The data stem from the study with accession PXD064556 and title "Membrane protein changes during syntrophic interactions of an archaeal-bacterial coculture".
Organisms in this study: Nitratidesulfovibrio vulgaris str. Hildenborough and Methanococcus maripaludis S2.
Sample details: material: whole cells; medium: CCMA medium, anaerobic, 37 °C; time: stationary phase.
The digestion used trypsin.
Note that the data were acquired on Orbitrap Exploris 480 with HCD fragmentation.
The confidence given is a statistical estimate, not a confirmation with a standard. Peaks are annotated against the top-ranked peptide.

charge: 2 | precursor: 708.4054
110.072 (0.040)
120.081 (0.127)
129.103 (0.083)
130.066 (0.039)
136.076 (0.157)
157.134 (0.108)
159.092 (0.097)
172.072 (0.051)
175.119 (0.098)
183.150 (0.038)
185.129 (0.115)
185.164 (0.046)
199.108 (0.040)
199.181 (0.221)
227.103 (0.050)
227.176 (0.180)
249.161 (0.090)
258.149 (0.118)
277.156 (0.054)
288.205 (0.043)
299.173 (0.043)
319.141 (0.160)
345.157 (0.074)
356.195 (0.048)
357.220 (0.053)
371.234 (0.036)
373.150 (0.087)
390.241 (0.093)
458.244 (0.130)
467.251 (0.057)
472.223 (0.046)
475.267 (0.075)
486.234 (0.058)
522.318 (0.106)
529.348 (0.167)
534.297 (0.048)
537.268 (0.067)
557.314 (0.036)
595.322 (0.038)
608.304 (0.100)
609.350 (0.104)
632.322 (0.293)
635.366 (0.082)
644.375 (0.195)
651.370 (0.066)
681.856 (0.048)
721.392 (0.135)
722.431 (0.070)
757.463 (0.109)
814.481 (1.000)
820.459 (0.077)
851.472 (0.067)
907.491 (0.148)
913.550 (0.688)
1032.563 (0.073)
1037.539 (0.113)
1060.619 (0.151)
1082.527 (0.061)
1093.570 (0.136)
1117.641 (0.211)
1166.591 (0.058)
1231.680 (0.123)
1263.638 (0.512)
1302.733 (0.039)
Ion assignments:
* 814.481 = y7
* 913.550 = y8
* 1117.641 = y10
* 644.375 = y5
* 529.348 = y4
* 319.141 = internal-NGF
* 1060.619 = y9
* 120.081 = immonium F
* 1231.680 = y11
* 185.129 = b2
* 757.463 = y6
* 157.134 = a2
* 175.119 = y1
* 486.234 = b5-17
* 172.072 = internal-NG
* 356.195 = b4
* 288.205 = y2
* 299.173 = b3
* 1302.733 = y12
Likeliest peptide: LANGFVGIDLQLR - secure
Modifications: none
Chemical formula: C64H106N18O18
Explained intensity: 45%
Cleavages seen: 11 of 12
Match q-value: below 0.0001
Protein match: Lipoprotein, putative (DVU_1842, Q72AZ8)
Protein positions: 62-74
Observed mass: 1414.796 Da
Order not shown by the fragments: L10-Q11
Further peaks fit a co-eluting peptide: IIYLSGLVPEGEELSPHLR, 3+, precursor 708.06. Ions: b2 227.176, b3 390.241, y4 522.318, y5 609.350, y6 722.431, y7 851.472, y9 1037.539, y10 1166.591, y11 1263.638